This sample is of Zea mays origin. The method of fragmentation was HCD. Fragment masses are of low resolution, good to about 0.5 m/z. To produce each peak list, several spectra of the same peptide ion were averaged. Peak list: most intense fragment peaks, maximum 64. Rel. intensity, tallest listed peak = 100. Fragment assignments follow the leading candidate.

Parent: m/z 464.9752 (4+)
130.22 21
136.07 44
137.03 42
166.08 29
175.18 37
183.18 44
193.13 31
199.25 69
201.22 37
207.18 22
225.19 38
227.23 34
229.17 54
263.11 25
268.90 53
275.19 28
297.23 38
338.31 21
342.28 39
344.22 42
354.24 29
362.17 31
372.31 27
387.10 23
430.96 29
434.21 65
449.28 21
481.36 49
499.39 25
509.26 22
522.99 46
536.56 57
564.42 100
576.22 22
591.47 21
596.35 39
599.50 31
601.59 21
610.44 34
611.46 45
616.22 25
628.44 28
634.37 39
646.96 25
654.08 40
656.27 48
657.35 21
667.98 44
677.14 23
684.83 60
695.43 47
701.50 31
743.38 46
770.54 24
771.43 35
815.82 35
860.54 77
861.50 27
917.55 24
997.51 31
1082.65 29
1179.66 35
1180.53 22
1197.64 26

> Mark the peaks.
mz,ion
166.08,y1
297.23,y2
434.21,y3
634.37,y5
997.51,y8
611.46,y10(2+)
684.83,y11(2+)
815.82,y13(2+)
227.23,b2
342.28,b3
656.27,b11(2+)
646.96,b11-H2O(2+)
199.25,a2
430.96,y7(2+) or b7(2+)
499.39,y8(2+) or b8(2+)
860.54,b7 or y7

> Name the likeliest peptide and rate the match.
ILDFFSHHPESLHMF
Confidence: 99%
Not ruled out: none found

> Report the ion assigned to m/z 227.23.
mz=227.23; ion=b2; description=the first 2 residues (IL), charge 1+

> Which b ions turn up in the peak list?
b2, b3 and b11.

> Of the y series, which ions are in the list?
y1, y2, y3, y5, y8, y10, y11 and y13.

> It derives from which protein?
Catalase isozyme 2 (CAT2, P12365), residues 171 to 185.